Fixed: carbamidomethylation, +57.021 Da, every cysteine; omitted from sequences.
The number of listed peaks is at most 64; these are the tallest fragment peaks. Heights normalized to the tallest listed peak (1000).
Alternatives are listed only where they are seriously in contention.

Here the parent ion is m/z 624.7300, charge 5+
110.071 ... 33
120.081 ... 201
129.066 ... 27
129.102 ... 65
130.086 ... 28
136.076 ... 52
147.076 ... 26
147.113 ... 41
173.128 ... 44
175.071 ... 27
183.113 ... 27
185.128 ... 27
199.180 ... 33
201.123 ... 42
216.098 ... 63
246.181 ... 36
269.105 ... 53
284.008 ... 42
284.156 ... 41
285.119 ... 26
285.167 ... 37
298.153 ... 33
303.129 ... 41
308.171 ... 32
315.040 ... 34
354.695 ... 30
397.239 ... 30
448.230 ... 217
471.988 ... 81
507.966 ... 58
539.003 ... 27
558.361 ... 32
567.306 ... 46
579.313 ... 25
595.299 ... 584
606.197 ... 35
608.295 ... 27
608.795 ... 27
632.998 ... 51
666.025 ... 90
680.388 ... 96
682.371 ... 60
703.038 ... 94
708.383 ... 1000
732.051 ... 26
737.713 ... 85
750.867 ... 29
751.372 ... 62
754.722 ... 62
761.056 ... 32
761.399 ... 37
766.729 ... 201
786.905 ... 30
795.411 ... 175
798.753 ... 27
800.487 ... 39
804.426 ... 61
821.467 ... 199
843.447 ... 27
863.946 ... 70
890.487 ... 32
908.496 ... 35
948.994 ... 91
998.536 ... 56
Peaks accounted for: y_1 (147.113); y_2 (246.181); y_5 (558.361); y_7 (800.487); y_11²⁺ (682.371); y_13²⁺ (795.411); y_14²⁺ (863.946); y_16²⁺ (948.994); y_16³⁺ (632.998); y_17²⁺ (998.536); y_17³⁺ (666.025); y_19³⁺ (737.713); y_20³⁺ (766.729); y_21³⁺ (804.426); b_2 (285.167); b_3 (448.230); b_4 (595.299); b_4²⁺ (298.153); b_5 (708.383); b_5²⁺ (354.695); b_6 (821.467); b_7 (908.496); y_1-H2O (129.102); y_1-NH3 (130.086); y_13-NH3²⁺ (786.905); b_7-H2O (890.487); a_4 (567.306); a_5 (680.388); int SS-CO (147.076); int LS-CO (173.128); int SS (175.071); int LS-H2O (183.113); int AL (185.128); int LS (201.123); int SQ (216.098); int SSQ-H2O (285.119); int SSQ (303.129); int GLH (308.171); imm. H (110.071); imm. F (120.081); imm. Y (136.076)
Proposed peptide: RQYFLLSSQVGLHPEYREDLEALQVK with an M+1 precursor
Assignment confidence: 55%
Competing matches: RQYFLLSSQ[+0.9840]VGLHPEYREDLEALQVK (35%)
Protein: Exostosin-2 (EXT2, Q93063); Species: Homo sapiens

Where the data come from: This one is from Homo sapiens. The fragments were produced by HCD.